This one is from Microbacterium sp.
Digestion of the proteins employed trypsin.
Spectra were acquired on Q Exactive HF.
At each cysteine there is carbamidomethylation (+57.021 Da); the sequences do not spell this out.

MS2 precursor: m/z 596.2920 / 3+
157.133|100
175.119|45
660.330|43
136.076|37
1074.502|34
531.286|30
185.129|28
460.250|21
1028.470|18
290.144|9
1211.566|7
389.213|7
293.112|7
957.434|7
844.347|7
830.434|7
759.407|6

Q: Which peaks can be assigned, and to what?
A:
* 136.076 = immonium Y
* 157.133 = a2
* 175.119 = y1
* 185.129 = b2
* 290.144 = y2
* 293.112 = int(YE)
* 389.213 = y3
* 460.250 = y4
* 531.286 = y5
* 660.330 = y6
* 759.407 = y7
* 830.434 = y8
* 957.434 = b8
* 1028.470 = b9
* 1074.502 = y10
* 1211.566 = y11

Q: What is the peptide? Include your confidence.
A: ALYEVHEDAVEAAVDR
Confidence: firm